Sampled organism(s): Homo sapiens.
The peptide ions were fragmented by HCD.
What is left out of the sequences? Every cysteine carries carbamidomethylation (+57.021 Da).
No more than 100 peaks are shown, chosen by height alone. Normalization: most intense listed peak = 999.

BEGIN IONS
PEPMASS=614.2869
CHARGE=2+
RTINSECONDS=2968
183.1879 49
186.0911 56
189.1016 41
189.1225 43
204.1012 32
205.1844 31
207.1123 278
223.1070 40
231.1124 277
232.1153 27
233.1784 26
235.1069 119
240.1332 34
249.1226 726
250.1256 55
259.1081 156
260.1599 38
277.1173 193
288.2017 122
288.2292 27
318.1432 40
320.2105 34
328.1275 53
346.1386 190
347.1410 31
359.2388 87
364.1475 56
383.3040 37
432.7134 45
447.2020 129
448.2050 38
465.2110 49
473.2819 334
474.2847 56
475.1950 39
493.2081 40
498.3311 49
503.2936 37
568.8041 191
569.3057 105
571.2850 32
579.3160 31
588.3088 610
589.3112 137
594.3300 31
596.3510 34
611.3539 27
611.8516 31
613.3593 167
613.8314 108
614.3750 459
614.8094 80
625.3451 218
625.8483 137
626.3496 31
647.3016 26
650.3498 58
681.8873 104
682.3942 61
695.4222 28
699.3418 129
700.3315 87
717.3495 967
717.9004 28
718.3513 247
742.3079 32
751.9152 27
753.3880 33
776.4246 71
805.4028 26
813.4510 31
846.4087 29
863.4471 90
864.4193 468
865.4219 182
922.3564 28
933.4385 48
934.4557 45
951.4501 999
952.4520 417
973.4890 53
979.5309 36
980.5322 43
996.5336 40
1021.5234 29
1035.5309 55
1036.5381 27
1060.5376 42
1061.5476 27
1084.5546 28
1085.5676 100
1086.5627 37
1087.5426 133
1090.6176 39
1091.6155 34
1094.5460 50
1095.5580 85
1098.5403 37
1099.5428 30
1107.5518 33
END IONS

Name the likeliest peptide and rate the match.
EFSFEDNAIR, secure, 99%

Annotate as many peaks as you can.
FS-28 internal = 207.1123, FS internal = 235.1069, a2 = 249.1226, a2 isotope = 250.1256, b2-18 = 259.1081, b2 = 277.1173, y2 = 288.2017, b3-18 = 346.1386, b3-18 isotope = 347.1410, y3 = 359.2388, b3 = 364.1475, y7(2+) = 432.7134, y4 = 473.2819, y4 isotope = 474.2847, b4-18 = 493.2081, y5-17 = 571.2850, y5 = 588.3088, y5 isotope = 589.3112, y6-18 = 699.3418, y6 = 717.3495, y6 isotope = 718.3513, y7-18 = 846.4087, y7 = 864.4193, y7 isotope = 865.4219, b8-18 = 922.3564, y8-18 = 933.4385, y8 = 951.4501, y8 isotope = 952.4520